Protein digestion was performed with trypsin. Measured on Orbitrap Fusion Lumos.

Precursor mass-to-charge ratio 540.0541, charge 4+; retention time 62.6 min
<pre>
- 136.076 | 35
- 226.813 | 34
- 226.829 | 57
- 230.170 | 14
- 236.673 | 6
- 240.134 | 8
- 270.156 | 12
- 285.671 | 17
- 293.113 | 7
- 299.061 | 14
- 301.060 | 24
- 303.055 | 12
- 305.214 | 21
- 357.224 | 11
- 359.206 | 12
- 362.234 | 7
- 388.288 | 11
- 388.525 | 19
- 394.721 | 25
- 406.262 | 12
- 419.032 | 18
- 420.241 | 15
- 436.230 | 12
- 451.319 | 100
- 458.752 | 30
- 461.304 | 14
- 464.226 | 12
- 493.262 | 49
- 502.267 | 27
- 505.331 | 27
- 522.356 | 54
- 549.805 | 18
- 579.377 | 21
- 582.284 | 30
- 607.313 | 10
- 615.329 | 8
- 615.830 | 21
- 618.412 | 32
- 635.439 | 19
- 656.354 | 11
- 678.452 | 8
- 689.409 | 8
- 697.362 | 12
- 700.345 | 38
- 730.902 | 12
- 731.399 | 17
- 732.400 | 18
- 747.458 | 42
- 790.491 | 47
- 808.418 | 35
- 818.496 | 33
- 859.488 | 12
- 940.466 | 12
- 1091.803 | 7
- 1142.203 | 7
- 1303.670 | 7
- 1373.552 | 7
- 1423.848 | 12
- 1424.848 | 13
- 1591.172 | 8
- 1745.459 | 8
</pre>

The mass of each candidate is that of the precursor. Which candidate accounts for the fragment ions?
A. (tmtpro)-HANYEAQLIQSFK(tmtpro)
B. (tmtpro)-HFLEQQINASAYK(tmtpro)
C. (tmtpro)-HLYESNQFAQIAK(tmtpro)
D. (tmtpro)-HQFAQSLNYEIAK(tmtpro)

D, i.e. (tmtpro)-HQFAQSLNYEIAK(tmtpro). The b and y ion matches total 1 for A, 1 for B, 3 for C and 10 for D.

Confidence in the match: very strong
Assigned peaks: 136.076 -> immonium Y, 285.671 -> b2²⁺, 293.113 -> int. YE, 305.214 -> cleaved tag, 359.206 -> b3²⁺, 394.721 -> b4²⁺, 451.319 -> y1, 458.752 -> b5²⁺, 493.262 -> b6-H2O²⁺, 502.267 -> b6²⁺, 505.331 -> y2-NH3, 522.356 -> y2, 549.805 -> b7-H2O²⁺, 607.313 -> b8-NH3²⁺, 615.830 -> b8²⁺, 618.412 -> y3-NH3, 635.439 -> y3, 689.409 -> a3, 697.362 -> b9²⁺, 747.458 -> y4-NH3